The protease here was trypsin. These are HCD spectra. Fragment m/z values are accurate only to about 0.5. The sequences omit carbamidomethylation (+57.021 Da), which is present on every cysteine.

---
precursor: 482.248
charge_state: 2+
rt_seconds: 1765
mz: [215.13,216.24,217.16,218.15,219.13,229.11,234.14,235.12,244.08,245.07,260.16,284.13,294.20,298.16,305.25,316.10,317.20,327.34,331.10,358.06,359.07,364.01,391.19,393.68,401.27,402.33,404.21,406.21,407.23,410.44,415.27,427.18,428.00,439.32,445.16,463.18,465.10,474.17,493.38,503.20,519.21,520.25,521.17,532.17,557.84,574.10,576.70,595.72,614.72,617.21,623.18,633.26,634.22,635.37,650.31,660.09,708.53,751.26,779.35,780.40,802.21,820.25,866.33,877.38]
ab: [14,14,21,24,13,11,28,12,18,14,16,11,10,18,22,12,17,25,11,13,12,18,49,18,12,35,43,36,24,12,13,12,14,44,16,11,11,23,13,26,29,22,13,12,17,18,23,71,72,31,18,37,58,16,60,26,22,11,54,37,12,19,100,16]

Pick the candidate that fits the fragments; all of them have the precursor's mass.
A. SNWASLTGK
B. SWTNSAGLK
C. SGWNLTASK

Final answer: C, SGWNLTASK.

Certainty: 0.99
Peak annotations:
234.14,y2
260.16,y5^2
305.25,y3
317.20,y6^2
331.10,b3
406.21,y4
427.18,b4-H2O
445.16,b4
519.21,y5
633.26,y6